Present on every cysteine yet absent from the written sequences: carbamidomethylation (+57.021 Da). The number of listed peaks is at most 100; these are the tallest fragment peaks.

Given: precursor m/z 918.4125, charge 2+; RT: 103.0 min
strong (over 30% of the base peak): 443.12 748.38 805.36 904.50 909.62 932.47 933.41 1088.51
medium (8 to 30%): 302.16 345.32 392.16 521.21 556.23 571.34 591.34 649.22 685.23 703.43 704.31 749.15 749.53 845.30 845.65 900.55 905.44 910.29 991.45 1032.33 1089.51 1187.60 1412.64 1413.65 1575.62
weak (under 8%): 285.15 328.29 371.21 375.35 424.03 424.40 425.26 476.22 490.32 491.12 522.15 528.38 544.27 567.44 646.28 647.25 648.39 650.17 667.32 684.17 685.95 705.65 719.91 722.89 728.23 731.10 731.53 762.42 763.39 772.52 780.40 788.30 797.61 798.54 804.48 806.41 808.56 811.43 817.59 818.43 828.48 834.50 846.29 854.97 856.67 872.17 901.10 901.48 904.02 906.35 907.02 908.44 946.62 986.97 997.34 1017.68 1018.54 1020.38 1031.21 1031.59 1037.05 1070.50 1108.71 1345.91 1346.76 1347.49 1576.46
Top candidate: (+27.99)-YSIEQVGVSCNFYGGK
ID confidence: 90%
Runners-up: none found
Mods: formylation on the N-terminus
Formula: C81H118N20O27S
Calculated monoisotopic mass: 1834.8196 Da
Precursor mass error: -5.0 ppm
Share of listed intensity explained: 59%
Bond coverage: 11 of 15
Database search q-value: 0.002
Protein: Photosystem II CP47 reaction center protein (psbB, Q2WEE6)
Residues: 368-383
Organism: Prymnesium parvum
Order taken from the database: Y1-I3, G14-K16
Peak labels: 932.47 = y_8; 1088.51 = y_10; 748.38 = b_6; 904.50 = b_8; 933.41 = y_8 13C; 805.36 = b_7; 909.62 = parent-H2O^2; 1187.60 = y_11; 1089.51 = y_10 13C; 521.21 = b_4; 649.22 = b_5; 685.23 = y_6; 905.44 = b_8 13C; 845.30 = y_7; 991.45 = b_9; 392.16 = b_3; 1412.64 = b_12; 1575.62 = b_13; 1413.65 = b_12 13C; 571.34 = y_5; 1070.50 = y_10-H2O; 1031.59 = y_9; 522.15 = b_4 13C; 667.32 = y_6-H2O; 650.17 = b_5 13C; 788.30 = b_7-NH3; 806.41 = b_7 13C; 722.89 = y_13^2; 1576.46 = b_13 13C

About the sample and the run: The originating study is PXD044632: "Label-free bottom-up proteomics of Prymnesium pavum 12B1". Organism(s): Prymnesium parvum. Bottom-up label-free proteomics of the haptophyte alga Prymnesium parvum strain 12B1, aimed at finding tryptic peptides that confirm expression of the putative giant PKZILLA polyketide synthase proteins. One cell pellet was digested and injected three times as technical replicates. Sample details: strain: 12B1; material: lyophilized cell pellet; extract: tryptic peptides (urea/SDS lysate). Cleaved with trypsin. Recorded with CID fragmentation (instrument: Orbitrap Fusion). Fragments were measured at unit resolution, so match them within 0.5 m/z.